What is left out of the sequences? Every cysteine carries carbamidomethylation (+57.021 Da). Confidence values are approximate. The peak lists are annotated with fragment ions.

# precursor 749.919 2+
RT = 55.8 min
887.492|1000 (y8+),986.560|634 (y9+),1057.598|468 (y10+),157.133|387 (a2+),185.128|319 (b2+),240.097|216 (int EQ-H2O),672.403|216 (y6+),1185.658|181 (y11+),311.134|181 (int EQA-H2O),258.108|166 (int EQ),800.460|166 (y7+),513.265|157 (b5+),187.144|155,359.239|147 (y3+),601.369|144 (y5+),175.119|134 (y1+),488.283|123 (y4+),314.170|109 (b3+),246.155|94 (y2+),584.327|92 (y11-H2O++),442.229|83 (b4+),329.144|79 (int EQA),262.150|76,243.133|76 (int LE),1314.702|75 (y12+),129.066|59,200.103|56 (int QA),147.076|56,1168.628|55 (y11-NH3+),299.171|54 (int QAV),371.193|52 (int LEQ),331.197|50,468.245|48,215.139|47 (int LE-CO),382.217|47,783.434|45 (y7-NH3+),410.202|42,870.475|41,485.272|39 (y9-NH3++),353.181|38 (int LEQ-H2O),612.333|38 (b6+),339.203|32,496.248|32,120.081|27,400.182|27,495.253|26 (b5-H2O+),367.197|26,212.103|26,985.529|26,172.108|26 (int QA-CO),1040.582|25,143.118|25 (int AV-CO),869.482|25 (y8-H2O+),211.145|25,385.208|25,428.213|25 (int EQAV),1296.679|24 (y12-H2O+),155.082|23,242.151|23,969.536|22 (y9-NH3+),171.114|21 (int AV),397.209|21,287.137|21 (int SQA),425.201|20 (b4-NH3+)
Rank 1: ALEQAVSQALELAR (firm, 99%)
Mods: none
Elemental formula: C64H111N19O22
Share of listed intensity explained: 87%
Residues the ladder does not order: A1-L2

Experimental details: Cleavage enzyme: trypsin. The measurements used Q Exactive as the mass spectrometer and HCD for fragmentation.